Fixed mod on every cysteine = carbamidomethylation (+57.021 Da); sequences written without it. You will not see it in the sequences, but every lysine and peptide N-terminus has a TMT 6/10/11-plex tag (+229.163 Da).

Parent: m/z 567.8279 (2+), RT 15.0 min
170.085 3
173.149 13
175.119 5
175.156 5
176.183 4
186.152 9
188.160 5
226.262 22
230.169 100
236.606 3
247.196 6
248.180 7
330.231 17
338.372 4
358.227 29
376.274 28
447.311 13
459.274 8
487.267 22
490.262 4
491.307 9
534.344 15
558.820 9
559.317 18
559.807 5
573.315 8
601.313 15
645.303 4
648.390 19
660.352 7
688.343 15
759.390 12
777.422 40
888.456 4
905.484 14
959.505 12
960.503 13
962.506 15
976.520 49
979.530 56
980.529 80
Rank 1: QAGDSAK
Chance of being right: 0.90
Runners-up: nothing close
Formula: C42[13C]8H85N11[15N]2O16; Calculated monoisotopic mass: 1133.6446 Da; Explained intensity: 43%; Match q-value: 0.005; Protein: Coiled-coil and C2 domain-containing protein 1A (CC2D1A, Q6P1N0); Protein positions: 156-162; Taxon: Homo sapiens; Neutral mass: 1133.641 Da
Annotated peaks:
* 230.169 = cleaved tag
* 330.231 = a1+
* 358.227 = b1+
* 376.274 = y1+
* 447.311 = y2+
* 534.344 = y3+
* 558.820 = parent-H2O++
* 559.317 = parent-NH3++
* 573.315 = a4+
* 601.313 = b4+
* 660.352 = a5+
* 688.343 = b5+
* 777.422 = y6+

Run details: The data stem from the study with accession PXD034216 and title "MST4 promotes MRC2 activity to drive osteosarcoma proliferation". Species of origin: Homo sapiens. Proteolytic enzyme: trypsin. Run on Orbitrap Fusion, fragmented with HCD.